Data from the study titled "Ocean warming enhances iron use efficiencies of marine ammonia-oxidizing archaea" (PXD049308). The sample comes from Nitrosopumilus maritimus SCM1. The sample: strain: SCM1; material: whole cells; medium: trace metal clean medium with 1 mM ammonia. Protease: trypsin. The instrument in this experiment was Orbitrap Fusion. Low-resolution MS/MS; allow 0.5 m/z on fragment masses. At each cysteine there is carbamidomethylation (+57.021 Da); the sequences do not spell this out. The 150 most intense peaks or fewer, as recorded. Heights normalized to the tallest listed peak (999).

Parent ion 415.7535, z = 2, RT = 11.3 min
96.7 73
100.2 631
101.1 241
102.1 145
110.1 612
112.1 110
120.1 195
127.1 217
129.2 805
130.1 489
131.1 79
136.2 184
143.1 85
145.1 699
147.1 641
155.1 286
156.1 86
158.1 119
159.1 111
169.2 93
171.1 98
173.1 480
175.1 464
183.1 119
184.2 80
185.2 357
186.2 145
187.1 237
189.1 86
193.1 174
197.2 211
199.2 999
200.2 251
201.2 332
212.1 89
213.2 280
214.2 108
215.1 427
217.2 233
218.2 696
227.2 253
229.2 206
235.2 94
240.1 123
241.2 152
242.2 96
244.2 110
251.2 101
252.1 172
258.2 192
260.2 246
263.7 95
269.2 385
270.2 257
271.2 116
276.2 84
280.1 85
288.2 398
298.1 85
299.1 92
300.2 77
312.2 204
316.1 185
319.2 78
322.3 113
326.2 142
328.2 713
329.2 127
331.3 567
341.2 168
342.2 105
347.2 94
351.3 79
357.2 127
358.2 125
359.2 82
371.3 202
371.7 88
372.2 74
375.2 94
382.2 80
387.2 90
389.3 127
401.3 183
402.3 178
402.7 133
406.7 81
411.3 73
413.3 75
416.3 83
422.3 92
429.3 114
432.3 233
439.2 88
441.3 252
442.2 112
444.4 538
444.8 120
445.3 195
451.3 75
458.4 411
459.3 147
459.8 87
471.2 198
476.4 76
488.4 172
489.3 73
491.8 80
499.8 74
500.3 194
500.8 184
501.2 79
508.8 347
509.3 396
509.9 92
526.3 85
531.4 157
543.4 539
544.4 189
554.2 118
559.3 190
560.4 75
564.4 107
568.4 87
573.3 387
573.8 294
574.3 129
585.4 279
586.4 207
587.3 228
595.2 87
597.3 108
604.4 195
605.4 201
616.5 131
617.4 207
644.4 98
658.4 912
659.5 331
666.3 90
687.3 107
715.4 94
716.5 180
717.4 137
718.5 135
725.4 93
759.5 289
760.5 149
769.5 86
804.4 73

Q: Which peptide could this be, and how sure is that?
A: ATDVLIAK
Estimated probability: 99%
Other contenders: none found

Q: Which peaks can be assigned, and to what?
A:
| m/z | ion |
|---|---|
| 147.1 | y1 |
| 218.2 | y2 |
| 331.3 | y3 |
| 444.4 | y4 |
| 543.4 | y5 |
| 658.4 | y6 |
| 759.5 | y7 |
| 173.1 | b2 |
| 288.2 | b3 |
| 387.2 | b4 |
| 500.3 | b5 |
| 129.2 | y1-H2O |
| 155.1 | b2-H2O |
| 145.1 | a2 |
| 260.2 | a3 |
| 406.7 | precursor-H2O^2+ |
| 544.4 | y5 iso1 |
| 659.5 | y6 iso1 |
| 760.5 | y7 iso1 |

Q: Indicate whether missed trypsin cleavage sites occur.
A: No, none.

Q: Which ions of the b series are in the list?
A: b2, b3, b4 and b5.

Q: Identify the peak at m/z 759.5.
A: Ion y7 is the peak at m/z 759.5: the last 7 residues (TDVLIAK), charge 1+.

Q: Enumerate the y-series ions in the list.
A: y1, y2, y3, y4, y5, y6 and y7.